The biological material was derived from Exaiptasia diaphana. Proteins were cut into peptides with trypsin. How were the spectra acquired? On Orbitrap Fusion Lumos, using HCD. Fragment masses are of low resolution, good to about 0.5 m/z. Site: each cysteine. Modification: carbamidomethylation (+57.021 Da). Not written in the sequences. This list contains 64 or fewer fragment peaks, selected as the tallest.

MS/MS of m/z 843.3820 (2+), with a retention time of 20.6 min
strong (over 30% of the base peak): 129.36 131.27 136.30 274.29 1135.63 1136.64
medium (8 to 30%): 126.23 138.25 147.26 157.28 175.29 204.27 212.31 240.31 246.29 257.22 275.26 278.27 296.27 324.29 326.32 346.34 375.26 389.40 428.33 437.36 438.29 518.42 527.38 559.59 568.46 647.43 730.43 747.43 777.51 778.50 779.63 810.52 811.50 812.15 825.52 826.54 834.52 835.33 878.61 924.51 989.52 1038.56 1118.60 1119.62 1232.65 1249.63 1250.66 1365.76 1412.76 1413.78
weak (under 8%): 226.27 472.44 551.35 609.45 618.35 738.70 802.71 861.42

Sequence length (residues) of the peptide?
Residues: 13.

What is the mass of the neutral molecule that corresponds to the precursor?
M = (m/z − 1.00728) × 2 = 1684.749 Da.

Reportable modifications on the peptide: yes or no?
No, none.

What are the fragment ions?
[(136.30, "imm(Y)"), (147.26, "y1"), (246.29, "a2"), (257.22, "y2-H2O or b2-NH3"), (274.29, "b2"), (275.26, "y2"), (389.40, "y3"), (437.36, "b3"), (518.42, "y4"), (551.35, "b4"), (568.46, "y9^2"), (647.43, "y5"), (810.52, "y6"), (834.52, "p-H2O^2"), (924.51, "y7"), (1038.56, "y8"), (1118.60, "y9-NH3"), (1119.62, "y9-NH3 isotope"), (1135.63, "y9"), (1136.64, "y9 isotope"), (1232.65, "y10-NH3"), (1249.63, "y10"), (1250.66, "y10 isotope"), (1412.76, "y11"), (1413.78, "y11 isotope")]

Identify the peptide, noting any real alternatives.
LCYNPNNYEENKK (0.99)